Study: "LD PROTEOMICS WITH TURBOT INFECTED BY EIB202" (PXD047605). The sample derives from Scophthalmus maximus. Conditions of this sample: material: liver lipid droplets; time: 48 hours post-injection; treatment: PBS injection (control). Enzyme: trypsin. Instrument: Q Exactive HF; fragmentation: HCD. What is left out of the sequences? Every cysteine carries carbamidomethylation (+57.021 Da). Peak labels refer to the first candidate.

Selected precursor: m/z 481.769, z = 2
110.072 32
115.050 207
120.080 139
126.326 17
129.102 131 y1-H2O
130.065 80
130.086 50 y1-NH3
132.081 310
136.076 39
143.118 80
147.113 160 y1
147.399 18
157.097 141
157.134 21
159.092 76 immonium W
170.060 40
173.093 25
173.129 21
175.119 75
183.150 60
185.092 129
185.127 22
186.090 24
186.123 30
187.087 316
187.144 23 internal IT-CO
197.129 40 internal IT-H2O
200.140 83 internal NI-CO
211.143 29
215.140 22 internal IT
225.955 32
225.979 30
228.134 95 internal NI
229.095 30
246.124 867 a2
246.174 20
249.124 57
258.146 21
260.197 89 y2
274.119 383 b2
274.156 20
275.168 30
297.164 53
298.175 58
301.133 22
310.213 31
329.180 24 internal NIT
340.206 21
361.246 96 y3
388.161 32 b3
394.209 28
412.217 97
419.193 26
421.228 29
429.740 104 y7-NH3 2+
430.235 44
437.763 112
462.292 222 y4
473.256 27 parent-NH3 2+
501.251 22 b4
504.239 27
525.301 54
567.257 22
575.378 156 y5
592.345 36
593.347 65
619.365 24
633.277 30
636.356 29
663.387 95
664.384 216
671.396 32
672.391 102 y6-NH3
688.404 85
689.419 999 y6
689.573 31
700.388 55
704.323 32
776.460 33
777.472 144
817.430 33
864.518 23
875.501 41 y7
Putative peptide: SWNITTLK
Confidence: confident
Cleavages seen: 7 of 7; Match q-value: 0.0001; Measured neutral mass: 961.523 Da